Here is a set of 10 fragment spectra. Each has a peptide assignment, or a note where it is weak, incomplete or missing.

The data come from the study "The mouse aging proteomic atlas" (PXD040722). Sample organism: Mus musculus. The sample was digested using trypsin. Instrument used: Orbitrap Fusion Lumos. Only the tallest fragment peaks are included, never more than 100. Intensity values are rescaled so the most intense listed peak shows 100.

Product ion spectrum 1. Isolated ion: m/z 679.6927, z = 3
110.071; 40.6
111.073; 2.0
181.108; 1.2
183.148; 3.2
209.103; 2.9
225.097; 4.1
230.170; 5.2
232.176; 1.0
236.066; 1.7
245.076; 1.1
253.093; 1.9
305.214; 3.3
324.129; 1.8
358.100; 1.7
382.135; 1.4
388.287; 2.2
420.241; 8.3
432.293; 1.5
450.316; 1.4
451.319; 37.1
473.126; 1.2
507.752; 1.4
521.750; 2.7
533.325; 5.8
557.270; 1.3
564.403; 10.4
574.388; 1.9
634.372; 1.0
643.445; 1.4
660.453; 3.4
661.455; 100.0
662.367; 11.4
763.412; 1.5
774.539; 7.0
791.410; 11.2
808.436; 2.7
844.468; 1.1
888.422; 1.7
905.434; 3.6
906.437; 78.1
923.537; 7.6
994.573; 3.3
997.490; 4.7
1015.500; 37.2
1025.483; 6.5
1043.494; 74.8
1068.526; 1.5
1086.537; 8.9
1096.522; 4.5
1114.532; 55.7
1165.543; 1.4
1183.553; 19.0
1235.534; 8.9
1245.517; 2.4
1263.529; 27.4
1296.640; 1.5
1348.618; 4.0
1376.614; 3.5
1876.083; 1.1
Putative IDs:
1. [+304.2071]-DLEEDHAC[+45.9877]IPIK[+304.2071], strong, 90%
Organism: Mus musculus
Assigned peaks: imm. H 110.071 | imm. H M+1 111.073 | int HA-CO 181.108 | int HA 209.103 | int DH-CO 225.097 | int ED 245.076 | int DH 253.093 | cleaved tag 305.214 | int DHA 324.129 | int HAC[+45.9877] 358.100 | int EDH 382.135 | b1 420.241 | y1 451.319 | int DHAC[+45.9877] 473.126 | b2 533.325 | y2 564.403 | a3 634.372 | y3-H2O 643.445 | y3 661.455 | b3 662.367 | a4 763.412 | y4 774.539 | b4 791.410 | b5-H2O 888.422 | b5 906.437 | y5 923.537 | y6 994.573 | a6 1015.500 | b6-H2O 1025.483 | b6 1043.494 | a7 1086.537 | b7-H2O 1096.522 | b7 1114.532 | a8 1235.534 | b8-H2O 1245.517 | b8 1263.529 | a9 1348.618 | b9 1376.614

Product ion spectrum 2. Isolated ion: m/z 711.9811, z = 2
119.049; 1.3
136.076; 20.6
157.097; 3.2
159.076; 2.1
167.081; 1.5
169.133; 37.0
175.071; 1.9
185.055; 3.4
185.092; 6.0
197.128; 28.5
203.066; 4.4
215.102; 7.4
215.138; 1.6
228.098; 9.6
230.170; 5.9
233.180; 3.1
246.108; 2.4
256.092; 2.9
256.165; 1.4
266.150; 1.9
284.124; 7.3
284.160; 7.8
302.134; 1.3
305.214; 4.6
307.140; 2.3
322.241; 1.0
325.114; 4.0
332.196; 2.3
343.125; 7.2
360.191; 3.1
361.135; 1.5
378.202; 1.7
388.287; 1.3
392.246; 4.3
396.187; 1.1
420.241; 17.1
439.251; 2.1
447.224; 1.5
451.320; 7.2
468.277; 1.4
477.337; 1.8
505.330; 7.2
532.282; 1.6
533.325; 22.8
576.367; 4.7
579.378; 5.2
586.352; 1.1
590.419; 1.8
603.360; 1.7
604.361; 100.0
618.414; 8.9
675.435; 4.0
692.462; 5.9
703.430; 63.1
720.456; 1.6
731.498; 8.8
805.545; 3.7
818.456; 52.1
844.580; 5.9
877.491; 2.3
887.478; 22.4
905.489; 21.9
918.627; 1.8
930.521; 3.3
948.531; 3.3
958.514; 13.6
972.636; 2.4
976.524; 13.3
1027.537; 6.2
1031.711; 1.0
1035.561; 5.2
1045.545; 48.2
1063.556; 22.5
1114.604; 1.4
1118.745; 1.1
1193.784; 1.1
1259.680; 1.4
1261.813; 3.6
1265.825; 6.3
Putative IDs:
1. [+304.2071]-LSIILQK[+304.2071], weak, 45%
2. [+304.2071]-ISLLIQK[+304.2071], weak, 45%
The sequence fits with Ile and with Leu.
Assigned peaks (first sequence): cleaved tag 305.214 | y1 451.320 | a2 477.337 | b2 505.330 | y2 579.378 | a3 590.419 | b3 618.414 | y3-NH3 675.435 | y3 692.462 | b4 731.498 | y4 805.545 | b5 844.580 | y5 918.627 | b6 972.636

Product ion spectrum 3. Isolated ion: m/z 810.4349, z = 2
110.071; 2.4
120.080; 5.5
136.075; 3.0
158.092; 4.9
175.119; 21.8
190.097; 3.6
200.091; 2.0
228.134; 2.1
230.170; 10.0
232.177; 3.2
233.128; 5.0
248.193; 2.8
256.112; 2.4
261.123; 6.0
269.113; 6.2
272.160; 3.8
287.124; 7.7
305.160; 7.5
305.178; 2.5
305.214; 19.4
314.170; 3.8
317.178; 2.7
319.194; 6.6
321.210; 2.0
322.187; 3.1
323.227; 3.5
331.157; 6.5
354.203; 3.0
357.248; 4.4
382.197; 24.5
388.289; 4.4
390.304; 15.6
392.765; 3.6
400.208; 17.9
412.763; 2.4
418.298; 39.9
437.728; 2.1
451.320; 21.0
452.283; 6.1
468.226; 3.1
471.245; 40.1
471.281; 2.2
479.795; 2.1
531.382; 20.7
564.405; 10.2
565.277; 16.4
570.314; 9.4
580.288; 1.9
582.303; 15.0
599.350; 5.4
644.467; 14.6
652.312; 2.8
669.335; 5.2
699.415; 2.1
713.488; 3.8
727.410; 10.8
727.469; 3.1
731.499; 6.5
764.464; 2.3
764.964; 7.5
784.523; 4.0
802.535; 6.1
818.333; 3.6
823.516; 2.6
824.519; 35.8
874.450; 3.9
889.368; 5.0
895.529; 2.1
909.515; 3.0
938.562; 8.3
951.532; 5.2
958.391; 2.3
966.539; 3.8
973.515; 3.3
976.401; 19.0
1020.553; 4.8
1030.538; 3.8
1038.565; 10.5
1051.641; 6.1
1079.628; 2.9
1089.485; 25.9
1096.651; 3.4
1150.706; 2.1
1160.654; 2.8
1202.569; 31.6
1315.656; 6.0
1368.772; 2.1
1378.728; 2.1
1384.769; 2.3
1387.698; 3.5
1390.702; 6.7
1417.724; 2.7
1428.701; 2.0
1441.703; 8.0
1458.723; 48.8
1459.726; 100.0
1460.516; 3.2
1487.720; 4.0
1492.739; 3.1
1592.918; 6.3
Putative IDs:
1. [+304.2071]-LILSAC[+45.9877]SPYFR, strong, 90%
Organism: Mus musculus
Assigned peaks: imm. F 120.080 | imm. Y 136.075 | y1-NH3 158.092 | y1 175.119 | int LSA 272.160 | y2-NH3 305.160 | cleaved tag 305.214 | y2 322.187 | a1 390.304 | b1 418.298 | y3-NH3 468.226 | b2 531.382 | y4-NH3 565.277 | y4 582.303 | b3 644.467 | y5-NH3 652.312 | y5 669.335 | b4-H2O 713.488 | b4 731.499 | b5-H2O 784.523 | b5 802.535 | y6 818.333 | y7 889.368 | b6 951.532 | y8-H2O 958.391 | y8 976.401 | b7-H2O 1020.553 | b7 1038.565 | y9 1089.485 | y10 1202.569

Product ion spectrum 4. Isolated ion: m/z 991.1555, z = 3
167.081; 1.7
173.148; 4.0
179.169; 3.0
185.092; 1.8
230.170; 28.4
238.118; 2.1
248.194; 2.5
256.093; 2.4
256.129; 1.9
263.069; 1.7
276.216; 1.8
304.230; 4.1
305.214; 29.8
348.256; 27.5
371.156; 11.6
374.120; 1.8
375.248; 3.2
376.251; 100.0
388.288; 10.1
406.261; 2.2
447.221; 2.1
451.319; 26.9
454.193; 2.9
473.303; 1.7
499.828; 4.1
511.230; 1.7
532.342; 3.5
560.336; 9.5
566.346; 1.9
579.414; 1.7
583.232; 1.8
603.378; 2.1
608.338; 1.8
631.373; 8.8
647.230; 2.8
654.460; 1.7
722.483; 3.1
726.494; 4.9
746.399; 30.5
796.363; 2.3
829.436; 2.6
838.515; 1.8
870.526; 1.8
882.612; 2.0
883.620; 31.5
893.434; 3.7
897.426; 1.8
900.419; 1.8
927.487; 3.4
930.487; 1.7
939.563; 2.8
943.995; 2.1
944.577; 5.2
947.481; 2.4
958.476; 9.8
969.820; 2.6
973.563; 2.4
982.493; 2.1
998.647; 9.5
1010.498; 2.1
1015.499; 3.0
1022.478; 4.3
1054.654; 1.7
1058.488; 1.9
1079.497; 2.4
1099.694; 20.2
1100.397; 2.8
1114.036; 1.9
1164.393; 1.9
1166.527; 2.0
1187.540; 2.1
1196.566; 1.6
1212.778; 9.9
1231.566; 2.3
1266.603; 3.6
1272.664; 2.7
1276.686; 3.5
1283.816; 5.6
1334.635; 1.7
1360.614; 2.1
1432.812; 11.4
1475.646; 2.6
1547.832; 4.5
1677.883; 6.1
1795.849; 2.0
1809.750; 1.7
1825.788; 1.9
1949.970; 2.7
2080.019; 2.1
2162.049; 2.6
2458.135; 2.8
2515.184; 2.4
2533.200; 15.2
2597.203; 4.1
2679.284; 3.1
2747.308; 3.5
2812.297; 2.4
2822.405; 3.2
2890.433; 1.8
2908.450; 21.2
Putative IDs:
1. [+304.2071]-APSADM[+15.9949]EGSEEDC[+45.9877]ALTDK[+304.2071]K[+304.2071], strong, 90%
Organism: Mus musculus
Assigned peaks: int PS-H2O 167.081 | int PS 185.092 | int PSA-H2O 238.118 | int PSA 256.129 | int DM[+15.9949] 263.069 | cleaved tag 305.214 | a1 348.256 | int PSAD 371.156 | int EED 374.120 | b1 376.251 | y1 451.319 | b2 473.303 | y3 2+ 499.828 | a3 532.342 | b3 560.336 | a4 603.378 | b4 631.373 | int PSADM[+15.9949]E 647.230 | b5 746.399 | b6-CH4SO 829.436 | y2 883.620 | b6 893.434 | b7-CH4SO 958.476 | precursor-CH4SO 3+ 969.820 | y3 998.647 | b8-CH4SO 1015.499 | b7 1022.478 | b8 1079.497 | y4 1099.694 | b9 1166.527 | y5 1212.778 | b10-CH4SO 1231.566 | y6 1283.816 | b11-CH4SO 1360.614 | y7 1432.812 | b12-CH4SO 1475.646 | y8 1547.832 | y12 1949.970 | y14-CH4SO 2162.049

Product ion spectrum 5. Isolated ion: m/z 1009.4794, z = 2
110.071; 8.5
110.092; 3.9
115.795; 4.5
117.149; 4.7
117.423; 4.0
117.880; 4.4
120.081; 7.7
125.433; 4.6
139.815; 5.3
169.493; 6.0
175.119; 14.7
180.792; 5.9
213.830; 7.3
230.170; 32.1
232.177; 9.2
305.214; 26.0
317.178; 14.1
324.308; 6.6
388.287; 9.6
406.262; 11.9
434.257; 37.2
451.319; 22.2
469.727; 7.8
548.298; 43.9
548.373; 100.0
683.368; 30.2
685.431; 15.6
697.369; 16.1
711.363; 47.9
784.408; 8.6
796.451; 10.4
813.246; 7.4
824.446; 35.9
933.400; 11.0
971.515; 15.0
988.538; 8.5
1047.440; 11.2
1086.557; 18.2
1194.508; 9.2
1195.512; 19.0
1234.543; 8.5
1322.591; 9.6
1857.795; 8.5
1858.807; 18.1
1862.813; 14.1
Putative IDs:
1. [+304.2071]-ENYLFNC[+45.9877]SC[+45.9877]PK[+304.2071], strong, 90%
Organism: Mus musculus
Assigned peaks: imm. F 120.081 | cleaved tag 305.214 | a1 406.262 | b1 434.257 | y1 451.319 | b2 548.298 | y2 548.373 | a3 683.368 | y3 697.369 | b3 711.363 | y4 784.408 | a4 796.451 | b4 824.446 | y5 933.400 | b5 971.515 | y6 1047.440 | y7 1194.508

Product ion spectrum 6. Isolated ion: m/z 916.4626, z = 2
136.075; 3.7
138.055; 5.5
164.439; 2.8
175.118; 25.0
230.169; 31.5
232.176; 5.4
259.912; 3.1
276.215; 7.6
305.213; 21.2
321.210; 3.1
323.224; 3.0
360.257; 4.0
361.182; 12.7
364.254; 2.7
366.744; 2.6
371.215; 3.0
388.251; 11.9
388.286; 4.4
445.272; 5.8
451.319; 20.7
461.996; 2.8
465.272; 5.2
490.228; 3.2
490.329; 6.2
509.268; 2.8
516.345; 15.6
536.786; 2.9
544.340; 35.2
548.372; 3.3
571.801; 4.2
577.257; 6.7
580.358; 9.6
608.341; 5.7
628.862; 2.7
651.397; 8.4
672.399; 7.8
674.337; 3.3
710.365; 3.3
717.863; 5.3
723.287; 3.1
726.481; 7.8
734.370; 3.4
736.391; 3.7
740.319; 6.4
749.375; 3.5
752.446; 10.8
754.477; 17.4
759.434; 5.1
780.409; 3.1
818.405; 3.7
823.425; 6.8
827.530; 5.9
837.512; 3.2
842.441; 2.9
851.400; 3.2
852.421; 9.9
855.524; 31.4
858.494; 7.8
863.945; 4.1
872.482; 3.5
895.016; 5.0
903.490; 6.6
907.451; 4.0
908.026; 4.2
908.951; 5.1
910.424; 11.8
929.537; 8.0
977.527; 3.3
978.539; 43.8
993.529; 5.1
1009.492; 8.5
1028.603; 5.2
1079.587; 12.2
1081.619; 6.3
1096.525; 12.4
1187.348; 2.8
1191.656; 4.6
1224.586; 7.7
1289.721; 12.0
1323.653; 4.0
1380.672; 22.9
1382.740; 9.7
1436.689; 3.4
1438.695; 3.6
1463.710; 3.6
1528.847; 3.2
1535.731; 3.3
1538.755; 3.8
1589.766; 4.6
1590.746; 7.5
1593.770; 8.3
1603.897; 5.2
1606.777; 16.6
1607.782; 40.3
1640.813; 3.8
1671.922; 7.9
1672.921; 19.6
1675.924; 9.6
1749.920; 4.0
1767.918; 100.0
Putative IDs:
1. [+304.2071]-M[+15.9949]GVQSVAVYSEADR, very strong, 99%
Organism: Mus musculus
Assigned peaks: imm. Y 136.075 | y1 175.118 | cleaved tag 305.213 | y3 361.182 | b2-CH4SO 445.272 | y4 490.228 | b2 509.268 | b3-CH4SO 544.340 | y5 577.257 | b3 608.341 | b4-CH4SO 672.399 | y6-NH3 723.287 | b4 736.391 | y6 740.319 | b5-CH4SO 759.434 | b5 823.425 | b6-CH4SO 858.494 | precursor-H2O 2+ 907.451 | y8 910.424 | b7-CH4SO 929.537 | b7 993.529 | y9 1009.492 | b8-CH4SO 1028.603 | y10 1096.525 | y11 1224.586 | y12 1323.653 | y13 1380.672

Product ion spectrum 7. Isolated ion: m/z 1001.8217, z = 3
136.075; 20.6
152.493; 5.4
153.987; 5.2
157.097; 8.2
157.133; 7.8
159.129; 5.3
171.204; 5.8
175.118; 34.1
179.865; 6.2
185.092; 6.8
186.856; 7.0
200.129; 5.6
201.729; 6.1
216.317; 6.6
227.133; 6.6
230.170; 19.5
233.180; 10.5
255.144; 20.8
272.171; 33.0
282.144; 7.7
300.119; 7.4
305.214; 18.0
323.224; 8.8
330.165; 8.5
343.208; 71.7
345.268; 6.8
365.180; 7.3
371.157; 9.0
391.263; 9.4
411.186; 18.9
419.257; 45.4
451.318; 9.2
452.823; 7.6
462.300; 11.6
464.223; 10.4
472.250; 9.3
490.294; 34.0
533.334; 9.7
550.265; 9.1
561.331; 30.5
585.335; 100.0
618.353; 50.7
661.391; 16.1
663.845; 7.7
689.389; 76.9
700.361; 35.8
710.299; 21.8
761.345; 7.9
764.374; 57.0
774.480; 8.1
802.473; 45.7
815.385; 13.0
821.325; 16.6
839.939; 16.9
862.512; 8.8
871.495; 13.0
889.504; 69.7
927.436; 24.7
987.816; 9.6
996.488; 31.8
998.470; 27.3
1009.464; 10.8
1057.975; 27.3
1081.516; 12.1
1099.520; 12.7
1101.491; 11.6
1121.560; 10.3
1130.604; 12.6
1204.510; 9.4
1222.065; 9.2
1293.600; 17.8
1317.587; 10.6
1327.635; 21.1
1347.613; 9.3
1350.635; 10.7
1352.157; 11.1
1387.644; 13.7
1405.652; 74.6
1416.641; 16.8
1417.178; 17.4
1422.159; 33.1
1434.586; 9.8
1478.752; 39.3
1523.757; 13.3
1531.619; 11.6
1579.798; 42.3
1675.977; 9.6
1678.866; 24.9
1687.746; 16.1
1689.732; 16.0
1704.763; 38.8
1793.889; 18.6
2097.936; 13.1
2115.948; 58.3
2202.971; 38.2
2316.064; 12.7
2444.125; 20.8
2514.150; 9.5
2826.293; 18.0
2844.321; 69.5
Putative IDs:
1. [+304.2071]-NAAGAISPPSEPSDAITC[+45.9877]RDDLEAPR, strong, 90%
Organism: Mus musculus
Assigned peaks: int SP-CO 157.097 | y1 175.118 | int SP 185.092 | y2-NH3 255.144 | y2 272.171 | int SPP 282.144 | int PSD 300.119 | cleaved tag 305.214 | y3 343.208 | int PSDA 371.157 | a1 391.263 | int PPSE 411.186 | b1 419.257 | a2 462.300 | y4 472.250 | b2 490.294 | a3 533.334 | b3 561.331 | y5 585.335 | b4 618.353 | a5 661.391 | b5 689.389 | y6 700.361 | a6 774.480 | b6 802.473 | y7 815.385 | b7-H2O 871.495 | b7 889.504 | y19 2+ 1057.975 | y20 2+ 1101.491 | y10-NH3 1204.510 | y23 2+ 1222.065 | y11-NH3 1317.587 | y12-H2O 1387.644 | y12 1405.652 | y15-NH3 1687.746 | y15 1704.763 | y19-NH3 2097.936 | y24 2514.150

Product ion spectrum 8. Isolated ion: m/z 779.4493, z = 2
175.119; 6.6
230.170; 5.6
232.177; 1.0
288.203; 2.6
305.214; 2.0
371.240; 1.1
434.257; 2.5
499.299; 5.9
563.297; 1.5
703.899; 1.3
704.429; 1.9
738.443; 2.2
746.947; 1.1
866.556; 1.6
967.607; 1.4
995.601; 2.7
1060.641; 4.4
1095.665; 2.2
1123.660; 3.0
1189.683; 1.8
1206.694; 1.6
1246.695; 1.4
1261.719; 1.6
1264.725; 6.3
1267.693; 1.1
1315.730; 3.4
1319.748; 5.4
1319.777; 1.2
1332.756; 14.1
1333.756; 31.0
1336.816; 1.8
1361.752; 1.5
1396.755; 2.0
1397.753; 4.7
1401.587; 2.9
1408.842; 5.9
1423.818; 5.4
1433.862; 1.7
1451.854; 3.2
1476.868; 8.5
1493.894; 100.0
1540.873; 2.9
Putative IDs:
1. [+304.2071]-EK[+304.2071]EQM[+15.9949]LR, strong, 90%
Organism: Mus musculus
Assigned peaks: y1 175.119 | y2 288.203 | cleaved tag 305.214 | y3-CH4SO 371.240 | b1 434.257 | y4-CH4SO 499.299 | y4 563.297 | b2 866.556 | a3 967.607 | b3 995.601 | y6-CH4SO 1060.641 | a4 1095.665 | b4 1123.660 | b5-CH4SO 1206.694 | b6-CH4SO 1319.777

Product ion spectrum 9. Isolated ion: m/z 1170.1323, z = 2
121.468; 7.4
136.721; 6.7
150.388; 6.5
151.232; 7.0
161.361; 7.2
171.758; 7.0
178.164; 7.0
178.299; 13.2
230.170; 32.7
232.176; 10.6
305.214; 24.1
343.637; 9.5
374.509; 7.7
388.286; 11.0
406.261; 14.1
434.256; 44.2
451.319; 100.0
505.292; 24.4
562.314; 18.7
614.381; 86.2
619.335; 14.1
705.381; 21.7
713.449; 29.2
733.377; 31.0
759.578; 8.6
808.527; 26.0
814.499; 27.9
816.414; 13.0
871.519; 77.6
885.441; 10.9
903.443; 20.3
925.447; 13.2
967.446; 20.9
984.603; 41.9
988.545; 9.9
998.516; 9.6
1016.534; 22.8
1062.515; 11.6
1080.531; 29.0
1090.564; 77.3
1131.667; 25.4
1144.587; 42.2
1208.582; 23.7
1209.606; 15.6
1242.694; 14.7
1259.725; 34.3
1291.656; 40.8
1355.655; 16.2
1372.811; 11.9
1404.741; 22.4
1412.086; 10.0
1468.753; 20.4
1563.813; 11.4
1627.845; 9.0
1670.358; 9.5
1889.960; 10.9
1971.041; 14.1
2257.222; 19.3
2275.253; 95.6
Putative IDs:
1. [+304.2071]-EAGGNM[+15.9949]SIQFLGTVYK[+304.2071], very strong, 99%
Organism: Mus musculus
Assigned peaks: cleaved tag 305.214 | a1 406.261 | b1 434.256 | y1 451.319 | b2 505.292 | b3 562.314 | y2 614.381 | b4 619.335 | a5 705.381 | y3 713.449 | b5 733.377 | y4 814.499 | b6-CH4SO 816.414 | y5 871.519 | b7-CH4SO 903.443 | b7 967.446 | y6 984.603 | b8-CH4SO 1016.534 | b8-H2O 1062.515 | b8 1080.531 | y7 1131.667 | b9-CH4SO 1144.587 | b9 1208.582 | y8-NH3 1242.694 | y8 1259.725 | b10-CH4SO 1291.656 | b10 1355.655 | y9 1372.811 | b11-CH4SO 1404.741

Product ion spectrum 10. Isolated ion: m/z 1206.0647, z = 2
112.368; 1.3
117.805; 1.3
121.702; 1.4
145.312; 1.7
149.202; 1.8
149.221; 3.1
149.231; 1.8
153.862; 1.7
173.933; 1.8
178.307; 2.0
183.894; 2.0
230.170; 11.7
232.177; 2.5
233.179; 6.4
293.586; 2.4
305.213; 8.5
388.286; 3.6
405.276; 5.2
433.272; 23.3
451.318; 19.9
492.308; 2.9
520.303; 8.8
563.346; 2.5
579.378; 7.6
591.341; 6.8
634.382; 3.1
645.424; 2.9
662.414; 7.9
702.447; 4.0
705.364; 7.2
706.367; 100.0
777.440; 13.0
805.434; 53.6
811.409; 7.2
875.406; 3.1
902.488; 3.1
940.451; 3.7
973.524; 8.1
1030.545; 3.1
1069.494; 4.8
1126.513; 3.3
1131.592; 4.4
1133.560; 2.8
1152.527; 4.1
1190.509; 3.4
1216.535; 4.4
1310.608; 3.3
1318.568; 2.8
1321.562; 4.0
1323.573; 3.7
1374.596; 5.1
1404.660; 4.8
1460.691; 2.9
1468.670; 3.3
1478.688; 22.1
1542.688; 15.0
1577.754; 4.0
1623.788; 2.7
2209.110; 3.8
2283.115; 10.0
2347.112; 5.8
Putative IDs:
1. [+304.2071]-QSADVPAGTM[+15.9949]EEC[+45.9877]M[+15.9949]QK[+304.2071], strong, 90%
Organism: Mus musculus
Assigned peaks: cleaved tag 305.213 | a1 405.276 | b1 433.272 | y1 451.318 | a2 492.308 | b2 520.303 | a3 563.346 | y2 579.378 | b3 591.341 | y3-CH4SO 662.414 | b4 706.367 | a5 777.440 | b5 805.434 | y4-CH4SO 811.409 | y4 875.406 | b6 902.488 | y5-CH4SO 940.451 | b7 973.524 | b8 1030.545 | y6-CH4SO 1069.494 | b9 1131.592 | y7-CH4SO 1216.535 | y9-CH4SO 1374.596 | y11-CH4SO 1542.688